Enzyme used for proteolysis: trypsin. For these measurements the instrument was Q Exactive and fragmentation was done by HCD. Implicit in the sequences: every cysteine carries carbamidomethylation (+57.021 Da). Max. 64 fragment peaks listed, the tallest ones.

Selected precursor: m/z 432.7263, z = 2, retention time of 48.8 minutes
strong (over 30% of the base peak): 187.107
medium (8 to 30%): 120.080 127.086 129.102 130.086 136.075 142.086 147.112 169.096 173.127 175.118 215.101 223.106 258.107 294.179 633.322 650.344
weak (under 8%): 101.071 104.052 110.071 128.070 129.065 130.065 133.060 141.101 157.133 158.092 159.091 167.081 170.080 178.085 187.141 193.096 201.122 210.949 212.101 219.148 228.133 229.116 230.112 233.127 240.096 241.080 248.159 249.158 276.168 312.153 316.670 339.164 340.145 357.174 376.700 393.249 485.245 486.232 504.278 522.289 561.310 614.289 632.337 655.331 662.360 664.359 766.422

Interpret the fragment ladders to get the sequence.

With a charge of 2+, the precursor at m/z 432.7263 amounts to 863.438 Da as a neutral molecule.

y ladder as read from the C-terminus, with water plus a proton (19.018) as the base:
y1 147.112: +128.094 = K
y2 294.179: +147.067 = F
y3 393.249: +99.070 = V
y4 522.289: +129.040 = E
y5 650.344: +128.055 = Q
Step from the last y ion to MH+: 214.10 = a gap that may be D + V (this step gives no order)

Combined: [gap 214.10]QEVFK. These steps give only the mass of each gap.

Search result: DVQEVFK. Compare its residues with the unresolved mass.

Gap 214.10 -> DV (214.095)
Calculated mass 863.439 Da; observed 863.438 Da.

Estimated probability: 99%
Fragment ions: 101.071 -> Imm-Q | 120.080 -> Imm-F | 129.102 -> y1-H2O | 130.086 -> y1-NH3 | 147.112 -> y1 | 187.107 -> a2 | 201.122 -> internal-EV-CO | 215.101 -> b2 | 228.133 -> internal-VQ | 229.116 -> internal-EV | 230.112 -> internal-QE-CO | 240.096 -> internal-QE-H2O | 258.107 -> internal-QE | 276.168 -> y2-H2O | 294.179 -> y2 | 316.670 -> y5-H2O²⁺ | 339.164 -> internal-VQE-H2O | 357.174 -> internal-VQE | 393.249 -> y3 | 504.278 -> y4-H2O | 522.289 -> y4 | 632.337 -> y5-H2O | 633.322 -> y5-NH3 | 650.344 -> y5